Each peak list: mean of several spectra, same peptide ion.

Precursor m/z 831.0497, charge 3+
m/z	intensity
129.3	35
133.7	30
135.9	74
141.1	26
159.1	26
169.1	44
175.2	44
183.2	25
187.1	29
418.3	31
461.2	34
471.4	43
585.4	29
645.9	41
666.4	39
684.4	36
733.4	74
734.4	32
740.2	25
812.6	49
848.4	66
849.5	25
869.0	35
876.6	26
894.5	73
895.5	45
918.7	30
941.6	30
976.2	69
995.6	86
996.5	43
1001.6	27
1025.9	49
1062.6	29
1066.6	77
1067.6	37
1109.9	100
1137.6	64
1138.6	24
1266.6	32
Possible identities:
* VHC(cam)SLSPLPAYEAAFDWENER | secure
Fragment annotation:
- 995.6: y7
- 1066.6: y8
- 733.4: y5
- 894.5: b8
- 848.4: y6
- 1137.6: y9
- 895.5: b8+i
- 175.2: y1
- 996.5: y7+i
- 666.4: b6-H2O
- 1067.6: y8+i
- 684.4: b6
- 734.4: y5+i
- 1266.6: y10
- 418.3: y3
- 1062.6: b10
- 159.1: Imm-W
- 876.6: b8-H2O
- 849.5: y6+i
- 740.2: b14-H2O^2
- 1138.6: y9+i

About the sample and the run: Sample source (organism): Zea mays. Peptide fragmentation: HCD. Fragment m/z values are accurate only to about 0.5.